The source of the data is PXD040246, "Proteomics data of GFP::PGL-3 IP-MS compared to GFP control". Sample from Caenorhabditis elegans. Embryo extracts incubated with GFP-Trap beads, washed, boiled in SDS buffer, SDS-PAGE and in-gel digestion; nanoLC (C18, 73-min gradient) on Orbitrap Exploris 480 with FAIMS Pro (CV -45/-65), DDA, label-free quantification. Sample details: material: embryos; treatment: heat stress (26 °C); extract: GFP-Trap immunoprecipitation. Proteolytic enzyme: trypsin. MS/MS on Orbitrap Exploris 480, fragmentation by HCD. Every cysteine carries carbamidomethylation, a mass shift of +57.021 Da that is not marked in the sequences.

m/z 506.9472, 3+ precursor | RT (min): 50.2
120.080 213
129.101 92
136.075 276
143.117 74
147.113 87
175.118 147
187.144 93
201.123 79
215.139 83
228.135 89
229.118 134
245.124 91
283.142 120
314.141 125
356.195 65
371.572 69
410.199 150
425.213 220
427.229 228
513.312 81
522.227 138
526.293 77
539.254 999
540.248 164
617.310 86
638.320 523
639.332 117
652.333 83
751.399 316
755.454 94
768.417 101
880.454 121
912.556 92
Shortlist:
1. LNQALVELVNYSR - 0.99
Modified residues: none
Calculated mass: 1517.8202 Da
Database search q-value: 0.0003
Protein: Protein kinase domain-containing protein (CELE_T12G3.2, D3YT30)
Organism: Caenorhabditis elegans
Residues the ladder does not order: L1-N2, L5-V6, Y11-S12
Fragment annotation: 136.08 immonium Y | 175.12 y(1) | 201.12 VE-CO internal | 228.14 b(2) | 229.12 VE internal | 245.12 y(2)-NH3 | 356.20 b(3) | 410.20 b(4)-NH3 | 425.21 y(3) | 427.23 b(4) | 522.23 y(4)-NH3 | 539.25 y(4) | 638.32 y(5) | 751.40 y(6) | 768.42 b(7) | 880.45 y(7)